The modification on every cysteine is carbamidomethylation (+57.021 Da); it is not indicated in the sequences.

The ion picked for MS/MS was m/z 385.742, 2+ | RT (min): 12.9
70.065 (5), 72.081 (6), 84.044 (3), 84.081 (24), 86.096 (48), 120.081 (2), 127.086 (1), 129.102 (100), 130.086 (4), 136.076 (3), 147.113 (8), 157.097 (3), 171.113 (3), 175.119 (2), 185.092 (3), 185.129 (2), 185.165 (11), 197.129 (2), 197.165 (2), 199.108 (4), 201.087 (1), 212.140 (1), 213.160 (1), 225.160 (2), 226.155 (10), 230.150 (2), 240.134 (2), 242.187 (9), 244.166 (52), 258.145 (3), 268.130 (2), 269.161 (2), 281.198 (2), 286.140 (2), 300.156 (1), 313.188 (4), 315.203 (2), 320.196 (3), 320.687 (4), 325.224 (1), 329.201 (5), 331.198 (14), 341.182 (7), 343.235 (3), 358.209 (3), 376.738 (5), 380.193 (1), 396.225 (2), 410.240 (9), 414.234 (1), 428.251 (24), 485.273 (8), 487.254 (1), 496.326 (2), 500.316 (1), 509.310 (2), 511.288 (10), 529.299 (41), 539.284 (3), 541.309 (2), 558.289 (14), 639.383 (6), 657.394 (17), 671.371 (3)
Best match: IKTPSPK 99%
Modifications: none; Calculated monoisotopic mass: 769.4698 Da; Explained intensity: 82%; Cleavages seen: 6 of 6; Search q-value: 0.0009; Taxon: Pisum sativum; Residues whose order the peaks leave open: none
Ion assignments:
70.065 5 imm. P
72.081 6 ?
84.044 3 ?
84.081 24 imm. K-17
86.096 48 imm. L/I
120.081 2 ?
127.086 1 ?
129.102 100 y1-18
130.086 4 y1-17
136.076 3 ?
147.113 8 y1
157.097 3 int(PS-28)
171.113 3 int(TP-28)
175.119 2 ?
185.092 3 int(PS)
185.129 2 ?
185.165 11 ?
197.129 2 ?
197.165 2 ?
199.108 4 int(TP)
201.087 1 ?
212.140 1 int(KT-18)
213.160 1 ?
225.160 2 b2-17
226.155 10 y2-18
230.150 2 int(KT)
240.134 2 ?
242.187 9 b2
244.166 52 y2
258.145 3 ?
268.130 2 int(TPS-18)
269.161 2 ?
281.198 2 ?
286.140 2 int(TPS)
300.156 1 ?
313.188 4 y3-18
315.203 2 ?
320.196 3 y6-18^2
320.687 4 y6-17^2
325.224 1 b3-18
329.201 5 y6^2
331.198 14 y3
341.182 7 ?
343.235 3 b3
358.209 3 ?
376.738 5 prec-18^2
380.193 1 ?
396.225 2 ?
410.240 9 y4-18
414.234 1 int(KTPS)
428.251 24 y4
485.273 8 ?
487.254 1 ?
496.326 2 ?
500.316 1 ?
509.310 2 b5-18
511.288 10 y5-18
529.299 41 y5
539.284 3 ?
541.309 2 ?
558.289 14 ?
639.383 6 y6-18
657.394 17 y6
671.371 3 ?

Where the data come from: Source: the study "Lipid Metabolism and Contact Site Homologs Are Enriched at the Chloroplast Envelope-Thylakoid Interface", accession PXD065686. Source species: Lathyrus oleraceus. Conditions of this sample: material: chloroplast membrane fraction; extract: sucrose gradient membrane fraction, in-gel tryptic digest. The protease used was trypsin. Acquisition instrument: Orbitrap Eclipse.